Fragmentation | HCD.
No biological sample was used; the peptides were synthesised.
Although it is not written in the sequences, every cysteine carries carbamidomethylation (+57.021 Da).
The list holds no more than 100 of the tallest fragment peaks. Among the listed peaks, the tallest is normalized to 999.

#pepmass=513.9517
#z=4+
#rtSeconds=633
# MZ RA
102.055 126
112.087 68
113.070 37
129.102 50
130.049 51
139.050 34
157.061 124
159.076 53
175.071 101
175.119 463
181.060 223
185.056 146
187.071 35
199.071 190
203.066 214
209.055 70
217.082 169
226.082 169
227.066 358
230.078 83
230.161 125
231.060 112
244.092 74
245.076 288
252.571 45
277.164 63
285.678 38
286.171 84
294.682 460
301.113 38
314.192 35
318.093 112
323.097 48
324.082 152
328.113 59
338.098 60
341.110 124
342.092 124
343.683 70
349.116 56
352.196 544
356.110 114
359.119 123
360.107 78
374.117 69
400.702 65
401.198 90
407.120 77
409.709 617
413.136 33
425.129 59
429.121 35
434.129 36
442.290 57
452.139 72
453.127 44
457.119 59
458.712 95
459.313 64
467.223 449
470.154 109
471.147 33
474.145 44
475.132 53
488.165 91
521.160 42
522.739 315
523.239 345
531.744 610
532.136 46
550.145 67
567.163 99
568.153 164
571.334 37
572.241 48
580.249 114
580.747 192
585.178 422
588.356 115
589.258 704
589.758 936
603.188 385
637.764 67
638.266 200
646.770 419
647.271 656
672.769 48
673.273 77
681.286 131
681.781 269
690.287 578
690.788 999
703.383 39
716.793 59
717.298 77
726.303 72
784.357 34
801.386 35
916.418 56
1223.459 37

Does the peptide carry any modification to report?
None to report.

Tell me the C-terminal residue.
Arginine, i.e. R.

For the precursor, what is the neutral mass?
First m/z − 1.00728, then × 4: 2051.778 Da.

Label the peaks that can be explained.
175.119 is y1 +R, 459.313 is y3 +KR, 230.161 is y3 2+, 588.356 is y4 +E, 294.682 is y4 2+, 703.383 is y5 +D, 352.196 is y5 2+, 409.709 is y6 2+ +D, 467.223 is y7 2+ +D, 531.744 is y8 2+ +E, 589.258 is y9 2+ +D, 646.770 is y10 2+ +D, 690.287 is y11 2+ +S, 245.076 is b2 +ED, 374.117 is b3 +E, 488.165 is b4 +N, 603.188 is b5 +D, 314.192 is y2-NH3, 442.290 is y3-NH3, 571.334 is y4-NH3, 285.678 is y4-H2O 2+, 286.171 is y4-NH3 2+, 343.683 is y5-NH3 2+, 801.386 is y6-NH3, 400.702 is y6-H2O 2+, 401.198 is y6-NH3 2+, 916.418 is y7-NH3, 458.712 is y7-NH3 2+, 522.739 is y8-H2O 2+, 580.249 is y9-H2O 2+, 580.747 is y9-NH3 2+, 637.764 is y10-H2O 2+, 681.286 is y11-H2O 2+, 716.793 is y12-H2O 2+, 717.298 is y12-NH3 2+, 227.066 is b2-H2O, 356.110 is b3-H2O, 470.154 is b4-H2O, 585.178 is b5-H2O, 102.055 is a1, 217.082 is a2, 159.076 is int. AS, 175.071 is int. SD-CO, 185.056 is int. SD-H2O, 187.071 is int. DA, 203.066 is int. SD, 226.082 is int. EN-H2O, 230.078 is int. ND, 231.060 is int. DD, 244.092 is int. EN, 301.113 is int. NDA, 318.093 is int. SDD, 341.110 is int. DEN-H2O, 359.119 is int. DEN, 474.145 is int. DEND, 475.132 is int. DDED, 112.087 is imm R-NH3, 523.239 is y8-H2O 2+ M+1, 589.758 is y9 2+ M+1, 647.271 is y10 2+ M+1

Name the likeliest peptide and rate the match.
EDENDASDDEDDDEKRR
Confidence: almost certain